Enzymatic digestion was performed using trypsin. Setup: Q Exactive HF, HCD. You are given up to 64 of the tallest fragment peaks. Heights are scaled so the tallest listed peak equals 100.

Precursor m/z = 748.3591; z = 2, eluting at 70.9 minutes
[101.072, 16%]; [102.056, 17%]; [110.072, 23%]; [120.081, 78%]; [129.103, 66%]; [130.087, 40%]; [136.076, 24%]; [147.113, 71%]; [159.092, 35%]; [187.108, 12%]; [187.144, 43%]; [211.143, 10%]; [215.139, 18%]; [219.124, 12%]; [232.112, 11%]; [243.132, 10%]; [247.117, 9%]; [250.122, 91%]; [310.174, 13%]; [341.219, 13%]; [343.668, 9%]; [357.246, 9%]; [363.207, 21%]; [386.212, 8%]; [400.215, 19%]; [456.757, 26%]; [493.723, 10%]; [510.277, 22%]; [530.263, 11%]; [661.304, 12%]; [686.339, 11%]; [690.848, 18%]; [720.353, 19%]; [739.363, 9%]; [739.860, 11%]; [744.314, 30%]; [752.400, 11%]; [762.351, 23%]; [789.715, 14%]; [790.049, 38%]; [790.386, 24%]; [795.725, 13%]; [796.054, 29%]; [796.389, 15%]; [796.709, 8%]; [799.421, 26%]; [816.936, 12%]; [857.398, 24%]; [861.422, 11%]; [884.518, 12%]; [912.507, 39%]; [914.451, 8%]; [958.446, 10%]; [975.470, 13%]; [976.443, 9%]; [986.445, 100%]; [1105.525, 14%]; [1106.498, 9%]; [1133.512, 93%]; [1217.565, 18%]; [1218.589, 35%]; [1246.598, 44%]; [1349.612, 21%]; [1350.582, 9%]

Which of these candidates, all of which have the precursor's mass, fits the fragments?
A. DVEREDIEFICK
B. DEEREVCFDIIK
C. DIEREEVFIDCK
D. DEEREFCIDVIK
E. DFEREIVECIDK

A: DVEREDIEFICK. Matches among the b and y ions: 13 for A, 3 for B, 5 for C, 3 for D and 4 for E.

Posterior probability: 99%
Identified fragments:
E immonium	102.056
F immonium	120.081
y1-H2O	129.103
y1-NH3	130.087
y1	147.113
a2	187.108
int IE-CO	215.139
y2-H2O	232.112
int IE	243.132
y2	250.122
y3	363.207
b8++	493.723
y4	510.277
y11++	690.848
precursor-H2O++	739.363
precursor-H2O++ 13C	739.860
b6	744.314
y6	752.400
b7	857.398
a8	958.446
b8	986.445
b9	1133.512
b10	1246.598
b11	1349.612